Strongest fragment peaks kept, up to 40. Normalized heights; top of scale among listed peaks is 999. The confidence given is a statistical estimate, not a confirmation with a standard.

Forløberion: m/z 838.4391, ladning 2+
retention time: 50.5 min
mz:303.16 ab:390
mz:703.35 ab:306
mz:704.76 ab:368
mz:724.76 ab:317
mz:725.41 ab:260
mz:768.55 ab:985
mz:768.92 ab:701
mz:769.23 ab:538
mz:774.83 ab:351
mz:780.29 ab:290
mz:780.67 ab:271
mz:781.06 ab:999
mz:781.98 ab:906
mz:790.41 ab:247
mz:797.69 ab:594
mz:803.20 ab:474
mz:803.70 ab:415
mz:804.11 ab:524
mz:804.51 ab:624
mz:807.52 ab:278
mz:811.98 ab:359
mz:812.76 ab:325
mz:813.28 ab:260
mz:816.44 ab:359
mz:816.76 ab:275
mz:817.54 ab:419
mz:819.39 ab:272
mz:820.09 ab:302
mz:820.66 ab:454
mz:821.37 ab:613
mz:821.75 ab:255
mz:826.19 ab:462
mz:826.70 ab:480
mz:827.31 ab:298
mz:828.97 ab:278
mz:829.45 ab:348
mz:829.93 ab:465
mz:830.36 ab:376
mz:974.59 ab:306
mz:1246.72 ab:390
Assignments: y2 or a3 = 303.16, y6 = 703.35, y14(2+) = 803.20, y7 = 816.44, prec-H2O(2+) = 829.45, y11 = 1246.72
Sequences that fit:
- AMKVDTTILGLDDQR | 0.90
Mods: none
Theoretical neutral mass: 1674.8611 Da
Precursor error: +1.5 ppm
Matched intensity: 13%
Cleavages seen: 4 of 14
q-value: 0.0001
Neutral mass: 1674.864 Da
Residues whose order the peaks leave open: M2-V4, D5-I8, G10-R15

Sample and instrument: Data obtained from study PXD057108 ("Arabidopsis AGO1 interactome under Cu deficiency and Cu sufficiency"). Taxonomy: Arabidopsis thaliana. Sample details: strain: Col-0; material: seedlings; time: 12 days growth; extract: Strep-Tactin affinity purification of TST-AGO1 complexes. Enzymatic digestion was performed using trypsin. Acquired on Orbitrap Fusion with CID. MS2 resolution: low (0.5 m/z tolerance).